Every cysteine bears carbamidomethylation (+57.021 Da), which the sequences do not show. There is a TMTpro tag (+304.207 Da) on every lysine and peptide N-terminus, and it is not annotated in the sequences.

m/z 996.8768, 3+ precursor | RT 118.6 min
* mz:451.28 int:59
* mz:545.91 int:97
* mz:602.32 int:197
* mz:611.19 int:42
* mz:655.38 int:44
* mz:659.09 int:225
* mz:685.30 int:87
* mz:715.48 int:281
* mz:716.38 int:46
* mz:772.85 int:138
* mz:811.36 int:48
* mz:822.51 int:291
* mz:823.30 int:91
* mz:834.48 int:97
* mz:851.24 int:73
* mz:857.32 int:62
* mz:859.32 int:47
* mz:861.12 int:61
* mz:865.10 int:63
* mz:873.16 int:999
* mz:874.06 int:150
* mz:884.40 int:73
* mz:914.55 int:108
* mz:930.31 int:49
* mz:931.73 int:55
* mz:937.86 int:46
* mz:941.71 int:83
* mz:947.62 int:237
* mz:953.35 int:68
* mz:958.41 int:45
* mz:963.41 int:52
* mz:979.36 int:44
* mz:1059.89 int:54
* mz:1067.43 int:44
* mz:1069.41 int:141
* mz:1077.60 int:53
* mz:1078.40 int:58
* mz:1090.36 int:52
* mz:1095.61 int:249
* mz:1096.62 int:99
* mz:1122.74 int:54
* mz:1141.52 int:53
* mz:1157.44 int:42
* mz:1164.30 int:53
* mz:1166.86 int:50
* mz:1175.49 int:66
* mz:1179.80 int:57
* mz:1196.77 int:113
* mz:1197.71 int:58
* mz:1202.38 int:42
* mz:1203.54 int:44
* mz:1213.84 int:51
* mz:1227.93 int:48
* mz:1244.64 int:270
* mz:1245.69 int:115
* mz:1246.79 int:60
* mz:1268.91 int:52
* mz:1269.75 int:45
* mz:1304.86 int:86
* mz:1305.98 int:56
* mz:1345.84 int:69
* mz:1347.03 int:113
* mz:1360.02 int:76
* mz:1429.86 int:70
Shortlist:
* SENVQDLLLLDVTPLSLGIETAGGVM (highly likely, 90%)
Calculated monoisotopic mass: 2987.6061 Da
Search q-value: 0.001
Observed mass: 2987.609 Da
Peptide ends: one end was not made by the enzyme
Stretches of unproven order: S1-L7, D11-V12, P14-S16, G18-E20, T21-M26
Ions assigned:
545.91	b7(2+)
659.09	b9(2+)
715.48	b10(2+)
822.51	b12(2+)
834.48	y9
873.16	b13(2+)
947.62	y10
1069.41	b17-H2O(2+)
1078.40	b17(2+)
1227.93	b20(2+)
1244.64	y13
1245.69	y13 M+1
1304.86	b22-H2O(2+)
1345.84	y14
1429.86	b10

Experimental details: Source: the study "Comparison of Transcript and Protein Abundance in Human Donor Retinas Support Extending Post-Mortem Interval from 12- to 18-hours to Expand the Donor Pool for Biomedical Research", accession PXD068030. The sample comes from Homo sapiens. Sample conditions: material: retina (macular punch inferior to fovea); mixed in multiplex: post-mortem interval 12 h and 18 h, 7 donors; fraction: high pH fraction 29% acetonitrile. Proteolytic enzyme: trypsin. The spectra come from Orbitrap Eclipse, and fragmentation was by CID. Fragment masses are of low resolution, good to about 0.5 m/z.